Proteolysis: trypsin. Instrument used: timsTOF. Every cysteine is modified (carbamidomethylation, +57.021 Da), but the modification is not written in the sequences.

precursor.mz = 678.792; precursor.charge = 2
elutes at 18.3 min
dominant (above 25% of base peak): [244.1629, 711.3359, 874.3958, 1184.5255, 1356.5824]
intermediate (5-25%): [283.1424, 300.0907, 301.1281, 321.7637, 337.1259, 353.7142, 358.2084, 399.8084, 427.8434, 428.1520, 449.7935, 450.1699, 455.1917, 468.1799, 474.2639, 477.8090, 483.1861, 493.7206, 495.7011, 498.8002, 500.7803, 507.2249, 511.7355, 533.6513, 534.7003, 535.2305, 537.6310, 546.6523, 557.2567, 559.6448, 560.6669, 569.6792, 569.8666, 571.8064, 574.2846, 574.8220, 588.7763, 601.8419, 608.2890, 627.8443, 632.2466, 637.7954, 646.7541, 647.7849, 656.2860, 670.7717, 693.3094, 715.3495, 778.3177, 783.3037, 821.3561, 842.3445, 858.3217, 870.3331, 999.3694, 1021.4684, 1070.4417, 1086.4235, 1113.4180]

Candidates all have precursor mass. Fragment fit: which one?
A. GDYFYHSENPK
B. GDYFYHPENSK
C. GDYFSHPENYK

Candidate A: GDYFYHSENPK. Number of matched b and y ions: 12 for A, 7 for B and 4 for C.

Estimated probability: 99%
Annotated peaks: 244.1629 = y2 | 358.2084 = y3 | 455.1917 = a4 | 468.1799 = HSEN internal | 483.1861 = b4 | 557.2567 = y5-NH3 | 574.2846 = y5 | 711.3359 = y6 | 783.3037 = b6 | 842.3445 = a7 | 870.3331 = b7 | 874.3958 = y7 | 999.3694 = b8 | 1021.4684 = y8 | 1113.4180 = b9 | 1184.5255 = y9 | 1356.5824 = precursor